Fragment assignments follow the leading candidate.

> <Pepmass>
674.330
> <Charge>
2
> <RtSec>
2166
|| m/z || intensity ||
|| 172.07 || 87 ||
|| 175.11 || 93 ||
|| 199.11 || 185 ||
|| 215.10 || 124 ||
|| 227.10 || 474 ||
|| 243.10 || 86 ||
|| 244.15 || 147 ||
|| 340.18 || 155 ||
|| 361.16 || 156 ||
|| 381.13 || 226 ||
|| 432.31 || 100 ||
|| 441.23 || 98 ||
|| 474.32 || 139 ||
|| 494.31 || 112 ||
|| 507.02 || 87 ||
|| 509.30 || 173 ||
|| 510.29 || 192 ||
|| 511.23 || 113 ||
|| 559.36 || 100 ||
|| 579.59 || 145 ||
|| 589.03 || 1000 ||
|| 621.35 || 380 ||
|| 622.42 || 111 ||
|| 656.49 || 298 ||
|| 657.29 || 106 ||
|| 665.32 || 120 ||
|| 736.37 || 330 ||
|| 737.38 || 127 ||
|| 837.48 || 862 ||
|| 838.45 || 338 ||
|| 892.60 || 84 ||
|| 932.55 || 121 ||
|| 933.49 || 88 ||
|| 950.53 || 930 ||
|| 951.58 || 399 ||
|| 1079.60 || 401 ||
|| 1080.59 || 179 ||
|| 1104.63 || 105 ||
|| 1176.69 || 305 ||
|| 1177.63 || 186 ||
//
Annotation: y1+ at 175.11 | y3+ at 361.16 | y4+ at 474.32 | y5+ at 621.35 | y6+ at 736.37 | y7+ at 837.48 | y8+ at 950.53 | y9+ at 1079.60 | y10+ at 1176.69 | y10++ at 589.03 | b2+ at 172.07 | y8-H2O+ at 932.55 | b4-NH3+ at 381.13 | b5-NH3+ at 494.31 | p-H2O++ at 665.32 | y5+ iso1 at 622.42 | y6+ iso1 at 737.38 | y7+ iso1 at 838.45 | y8+ iso1 at 951.58 | y9+ iso1 at 1080.59 | y10+ iso1 at 1177.63
Suggested sequence: GNPELTDFLGER - very strong, 99%
Modifications: none
Theoretical neutral mass: 1346.6466 Da
Intensity explained: 70%
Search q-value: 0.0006
Measured neutral mass: 1346.645 Da
Order not fixed by the main ion series: G1-N2, G10-E11

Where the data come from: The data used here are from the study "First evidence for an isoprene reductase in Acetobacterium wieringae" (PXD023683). Sample details: organism: enrichment culture (Acetobacterium wieringae and Comamonas sp.); material: cells; medium: H2/bicarbonate minimal medium; treatment: isoprene; time: 10 days. The sample was digested using trypsin. Fragmentation was carried out by HCD, with Orbitrap Fusion Lumos as the instrument. Low-resolution MS/MS; allow 0.5 m/z on fragment masses.